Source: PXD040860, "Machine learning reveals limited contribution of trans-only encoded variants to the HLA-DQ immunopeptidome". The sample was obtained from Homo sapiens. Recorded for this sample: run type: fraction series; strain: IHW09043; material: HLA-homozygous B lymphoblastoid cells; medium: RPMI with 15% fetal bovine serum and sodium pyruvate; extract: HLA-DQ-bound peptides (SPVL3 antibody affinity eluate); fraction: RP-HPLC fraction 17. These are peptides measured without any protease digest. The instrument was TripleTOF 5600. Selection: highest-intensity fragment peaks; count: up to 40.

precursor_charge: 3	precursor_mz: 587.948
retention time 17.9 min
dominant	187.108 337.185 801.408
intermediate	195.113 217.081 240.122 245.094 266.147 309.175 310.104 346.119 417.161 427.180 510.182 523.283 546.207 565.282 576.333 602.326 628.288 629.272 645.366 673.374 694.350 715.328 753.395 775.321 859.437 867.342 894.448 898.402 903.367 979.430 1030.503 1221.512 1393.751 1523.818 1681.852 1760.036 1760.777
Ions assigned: y2 187.108, b2 217.081, internal PPA 266.147, internal PPAA 337.185, b3 346.119, b4 417.161, y6 523.283, b5 546.207, b7 775.321, y10 859.437, b8 903.367, b12-H2O 1221.512
First choice: (+42.01)-SSEAETQQPPAAPPAAPA
Certainty: 90%
Competing matches: nothing close
Formula: C75H116N20O29 | Theoretical neutral mass: 1760.8217 Da | Explained intensity: 43% | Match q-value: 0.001 | Species: Homo sapiens | Observed mass: 1760.822 Da | Stretches of unproven order: S1-S2, T6-Q7, P9-A12, P13-A16, P17-A18